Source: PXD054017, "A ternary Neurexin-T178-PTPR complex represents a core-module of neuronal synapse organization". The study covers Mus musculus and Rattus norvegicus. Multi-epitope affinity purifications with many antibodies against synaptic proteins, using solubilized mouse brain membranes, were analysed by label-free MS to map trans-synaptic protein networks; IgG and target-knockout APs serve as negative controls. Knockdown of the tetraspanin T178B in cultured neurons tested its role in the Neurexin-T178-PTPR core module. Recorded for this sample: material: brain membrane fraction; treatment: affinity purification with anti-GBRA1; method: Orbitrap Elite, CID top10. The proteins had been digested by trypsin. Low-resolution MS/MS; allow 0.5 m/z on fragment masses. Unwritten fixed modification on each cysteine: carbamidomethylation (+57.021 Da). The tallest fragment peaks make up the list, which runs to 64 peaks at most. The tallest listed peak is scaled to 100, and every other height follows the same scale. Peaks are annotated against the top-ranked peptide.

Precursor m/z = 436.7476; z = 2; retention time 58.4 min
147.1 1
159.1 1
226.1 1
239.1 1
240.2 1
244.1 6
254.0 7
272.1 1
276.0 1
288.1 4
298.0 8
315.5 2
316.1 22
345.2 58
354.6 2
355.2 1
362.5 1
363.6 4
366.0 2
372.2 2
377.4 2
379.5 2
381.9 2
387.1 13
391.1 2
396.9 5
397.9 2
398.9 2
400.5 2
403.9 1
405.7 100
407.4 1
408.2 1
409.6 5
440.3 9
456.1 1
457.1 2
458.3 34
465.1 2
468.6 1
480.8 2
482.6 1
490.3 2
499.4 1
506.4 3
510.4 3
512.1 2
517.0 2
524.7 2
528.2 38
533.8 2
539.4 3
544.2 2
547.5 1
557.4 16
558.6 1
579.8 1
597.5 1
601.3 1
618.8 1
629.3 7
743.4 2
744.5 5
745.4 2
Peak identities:
  244.1 y2
  288.1 a2
  298.0 b2-H2O
  316.1 b2
  345.2 y3
  372.2 y6++
  387.1 a3
  440.3 y4-H2O
  458.3 y4
  510.4 b4-H2O
  528.2 b4
  539.4 y5-H2O
  557.4 y5
  558.6 y5 isotope
  629.3 b5
  743.4 y6
Suggested sequence: (fo)-TWVLTPK
Estimated confidence: favoured
Also possible: T(fo)WVLTPK, outside chance